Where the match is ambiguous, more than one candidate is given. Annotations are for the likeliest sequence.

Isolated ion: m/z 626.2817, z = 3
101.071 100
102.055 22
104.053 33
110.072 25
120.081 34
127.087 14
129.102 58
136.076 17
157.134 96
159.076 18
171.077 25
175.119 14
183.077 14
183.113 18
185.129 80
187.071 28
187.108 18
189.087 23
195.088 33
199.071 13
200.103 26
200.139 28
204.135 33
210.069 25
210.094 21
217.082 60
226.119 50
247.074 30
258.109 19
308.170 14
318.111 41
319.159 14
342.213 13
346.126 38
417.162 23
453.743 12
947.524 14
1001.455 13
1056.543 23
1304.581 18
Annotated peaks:
m/z 204.135: y2 +GK
m/z 319.159: y3 +D
m/z 1001.455: y8
m/z 1304.581: y11 +SSE
m/z 185.129: b2 +LA
m/z 129.102: y1-H2O
m/z 187.108: y2-NH3
m/z 157.134: a2
m/z 258.109: DAA internal
m/z 318.111: AMD internal
m/z 102.055: immonium E
m/z 104.053: immonium M
m/z 120.081: immonium F
m/z 136.076: immonium Y
What it could be:
* LAMDAASSEFYN(+0.98)KEDGK (medium, 75%)
Neutral mass: 1875.823 Da

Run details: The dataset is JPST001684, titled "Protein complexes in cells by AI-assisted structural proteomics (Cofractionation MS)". Organism(s): Bacillus subtilis subsp. subtilis str. 168. The peptides come from proteins digested with trypsin. The peptides were measured on Q Exactive.